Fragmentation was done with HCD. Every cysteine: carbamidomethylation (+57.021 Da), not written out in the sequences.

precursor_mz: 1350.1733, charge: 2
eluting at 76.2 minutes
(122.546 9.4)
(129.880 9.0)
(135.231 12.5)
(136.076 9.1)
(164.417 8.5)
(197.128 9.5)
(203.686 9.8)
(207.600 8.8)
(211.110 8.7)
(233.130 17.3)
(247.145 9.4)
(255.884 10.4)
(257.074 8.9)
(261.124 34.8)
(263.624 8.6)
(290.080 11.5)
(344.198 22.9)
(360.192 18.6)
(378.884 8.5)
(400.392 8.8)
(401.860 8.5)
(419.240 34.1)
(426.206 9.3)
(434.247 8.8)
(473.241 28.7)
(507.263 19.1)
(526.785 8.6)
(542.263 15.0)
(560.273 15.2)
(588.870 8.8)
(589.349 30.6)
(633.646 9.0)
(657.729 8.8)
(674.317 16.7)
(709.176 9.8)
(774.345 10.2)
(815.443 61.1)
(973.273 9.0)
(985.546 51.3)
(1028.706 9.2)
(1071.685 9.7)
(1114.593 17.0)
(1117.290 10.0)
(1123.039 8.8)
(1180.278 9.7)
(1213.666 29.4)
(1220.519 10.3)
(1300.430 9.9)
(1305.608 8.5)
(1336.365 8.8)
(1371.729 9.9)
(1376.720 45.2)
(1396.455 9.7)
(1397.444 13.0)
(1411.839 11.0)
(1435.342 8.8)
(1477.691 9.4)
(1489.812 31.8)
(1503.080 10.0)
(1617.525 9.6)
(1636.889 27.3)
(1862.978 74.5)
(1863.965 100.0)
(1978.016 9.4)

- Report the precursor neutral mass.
  (m/z − 1.00728) × 2 = 2698.332 Da.

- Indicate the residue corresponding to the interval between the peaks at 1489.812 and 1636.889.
  Difference 147.077, in line with phenylalanine (F) (residue mass 147.068).

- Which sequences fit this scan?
  YPVFESNPEFLYVEGLPEGIPFR (firm, 99%)

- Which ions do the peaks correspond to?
  immonium Y	136.076
int. PV	197.128
a2	233.130
int. VF	247.145
b2	261.124
int. PVF	344.198
b3	360.192
y3	419.240
int. PVFE	473.241
b4	507.263
int. PVFES	560.273
y5	589.349
int. PVFESN	674.317
y7	815.443
y9	985.546
y10	1114.593
y11	1213.666
b11-H2O	1305.608
y12	1376.720
y13	1489.812
y14	1636.889
y16	1862.978

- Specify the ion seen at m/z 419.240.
  m/z 419.240, ion y3, the last 3 residues (PFR), charge 1+.

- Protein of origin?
  General transcription factor II-I (GTF2I, P78347), residues 597 to 619.